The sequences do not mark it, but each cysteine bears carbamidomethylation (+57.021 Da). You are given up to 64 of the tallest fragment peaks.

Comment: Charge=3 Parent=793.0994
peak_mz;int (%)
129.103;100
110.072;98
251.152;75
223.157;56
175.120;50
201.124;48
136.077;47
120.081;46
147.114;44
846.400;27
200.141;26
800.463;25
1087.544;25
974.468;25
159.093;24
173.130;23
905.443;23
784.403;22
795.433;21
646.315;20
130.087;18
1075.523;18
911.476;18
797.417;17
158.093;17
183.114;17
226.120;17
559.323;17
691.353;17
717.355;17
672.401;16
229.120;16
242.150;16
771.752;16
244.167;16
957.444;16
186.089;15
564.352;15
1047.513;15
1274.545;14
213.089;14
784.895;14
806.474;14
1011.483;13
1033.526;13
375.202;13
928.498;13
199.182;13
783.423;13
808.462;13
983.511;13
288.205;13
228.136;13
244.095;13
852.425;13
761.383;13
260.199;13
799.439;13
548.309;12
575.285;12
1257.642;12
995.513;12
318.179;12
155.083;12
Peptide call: HLSIILEKDQLIQEAAAENNK - 0.99
Molecular formula: C103H173N29O35
Theoretical neutral mass: 2376.2649 Da
Mass error: +4.8 ppm
Share of listed intensity explained: 39%
Bonds covered: 11 of 20
Protein match: Golgin subfamily B member 1 (GOLGB1, Q14789)
Protein positions: 2487-2507
Species: Homo sapiens
Precursor neutral mass: 2376.276 Da
Peak assignments: y1 = 147.114; y3 = 375.202; y5 = 575.285; y6 = 646.315; y7 = 717.355; y8 = 846.400; y9 = 974.468; y10 = 1087.544; b2 = 251.152; b5 = 564.352; b7 = 806.474; y1-H2O = 129.103; y1-NH3 = 130.087; y9-NH3 = 957.444; a2 = 223.157; immonium H = 110.072

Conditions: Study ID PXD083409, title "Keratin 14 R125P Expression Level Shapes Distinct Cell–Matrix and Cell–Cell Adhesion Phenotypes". Taxonomy: Homo sapiens. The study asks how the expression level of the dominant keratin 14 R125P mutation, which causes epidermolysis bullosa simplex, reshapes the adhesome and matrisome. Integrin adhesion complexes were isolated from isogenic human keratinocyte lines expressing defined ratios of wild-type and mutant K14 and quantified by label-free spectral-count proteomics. Experimental condition: material: integrin adhesion complexes from keratinocytes; time: 72 h culture; extract: DTBP-crosslinked integrin adhesion complex isolation, in-gel trypsin digestion. Protease for the digest: trypsin. Instrument for these spectra: Q Exactive HF.